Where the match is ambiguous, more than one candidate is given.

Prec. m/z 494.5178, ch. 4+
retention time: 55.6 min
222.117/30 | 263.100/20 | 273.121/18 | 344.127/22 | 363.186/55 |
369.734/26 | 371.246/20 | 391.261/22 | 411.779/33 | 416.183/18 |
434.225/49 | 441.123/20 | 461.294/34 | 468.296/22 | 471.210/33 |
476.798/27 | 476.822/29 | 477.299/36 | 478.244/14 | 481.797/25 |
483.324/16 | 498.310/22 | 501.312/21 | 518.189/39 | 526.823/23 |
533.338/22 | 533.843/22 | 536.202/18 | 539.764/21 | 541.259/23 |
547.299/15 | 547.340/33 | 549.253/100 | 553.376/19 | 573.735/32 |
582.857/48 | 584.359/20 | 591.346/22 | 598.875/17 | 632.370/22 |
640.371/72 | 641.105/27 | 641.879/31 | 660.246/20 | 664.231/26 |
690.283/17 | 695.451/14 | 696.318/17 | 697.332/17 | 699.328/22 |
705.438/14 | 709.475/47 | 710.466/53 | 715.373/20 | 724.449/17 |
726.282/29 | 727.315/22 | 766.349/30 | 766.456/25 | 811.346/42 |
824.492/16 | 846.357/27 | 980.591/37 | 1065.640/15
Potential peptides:
1. TIRPLKDGVIADFDASEK - 0.99
Mods: none
Chemical formula: C87H143N23O29
Calculated monoisotopic mass: 1974.0422 Da
Explained intensity: 33%
Cleavages seen: 11 of 17
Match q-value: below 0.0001
Protein's organism: Flavobacterium johnsoniae
Neutral mass: 1974.042 Da
Order not fixed by the main ion series: T1-R3, L5-K6, G8-V9, S16-K18
Identified fragments:
363.186: y3 +SEK
434.225: y4 +A
549.253: y5 +D
696.318: y6 +F
811.346: y7 +D
371.246: b3 +TIR
468.296: b4 +P
709.475: b6 +LK
824.492: b7 +D
980.591: b9 +GV
547.340: b10++ +I
582.857: b11++ +A
640.371: b12++ +D
481.797: b9-H2O++

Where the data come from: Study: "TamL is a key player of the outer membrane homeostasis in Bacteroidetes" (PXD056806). This one is from Flavobacterium johnsoniae. Proteolytic enzyme: trypsin. Mass spectrometer: timsTOF Pro.